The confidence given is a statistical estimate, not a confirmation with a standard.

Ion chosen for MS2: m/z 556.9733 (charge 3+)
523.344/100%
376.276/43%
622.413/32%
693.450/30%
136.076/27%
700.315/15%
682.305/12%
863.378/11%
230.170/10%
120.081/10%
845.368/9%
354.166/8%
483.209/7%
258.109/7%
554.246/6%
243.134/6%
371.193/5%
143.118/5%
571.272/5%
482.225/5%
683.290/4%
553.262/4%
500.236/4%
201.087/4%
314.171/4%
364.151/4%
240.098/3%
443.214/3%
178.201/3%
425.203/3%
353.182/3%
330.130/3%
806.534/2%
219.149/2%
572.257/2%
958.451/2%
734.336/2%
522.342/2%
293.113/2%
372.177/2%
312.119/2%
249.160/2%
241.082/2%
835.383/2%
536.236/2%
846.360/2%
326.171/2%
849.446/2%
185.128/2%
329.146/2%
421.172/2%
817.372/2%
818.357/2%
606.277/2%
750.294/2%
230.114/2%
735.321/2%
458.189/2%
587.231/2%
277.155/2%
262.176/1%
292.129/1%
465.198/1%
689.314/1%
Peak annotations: 376.276 y1, 523.344 y2, 262.176 y2^2, 622.413 y3, 693.450 y4, 806.534 y5, 258.109 b2, 371.193 b3, 500.236 b4, 571.272 b5, 700.315 b6, 863.378 b7, 240.098 b2-18, 241.082 b2-17, 353.182 b3-18, 354.166 b3-17, 482.225 b4-18, 483.209 b4-17, 553.262 b5-18, 554.246 b5-17, 682.305 b6-18, 683.290 b6-17, 845.368 b7-18, 846.360 b7-17, 958.451 b8-18, 230.114 a2, 835.383 a7, 185.128 internal LA, 201.087 internal EA, 243.134 internal EL, 249.160 internal YL-28, 277.155 internal YL, 293.113 internal EY, 312.119 internal EAE-18, 314.171 internal LEA, 330.130 internal EAE, 364.151 internal AEY, 372.177 internal ELE, 443.214 internal ELEA, 120.081 immonium F, 136.076 immonium Y, 230.170 intact tag
Hits: {"QELEAEYLAVFK(tmt)": "very high"}
Modifications: a TMT 6/10/11-plex tag on K12
Molecular formula: C75[13C]4H122N15[15N]O23
Theoretical neutral mass: 1667.8973 Da
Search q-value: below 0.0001
Neutral mass: 1667.898 Da
Residues the ladder does not order: Q1-E2

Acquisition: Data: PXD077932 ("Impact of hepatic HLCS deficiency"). This sample is of Mus musculus origin. Conditions of this sample: run type: fraction series; material: liver; genotype: Hlcs floxed; time: 24 h fasted; tmt mix: eGFP-injected control and iCre-injected Hlcs liver knockout; fraction: 16. The protein sample was treated with trypsin for digestion. Instrument: Orbitrap Fusion Lumos, HCD.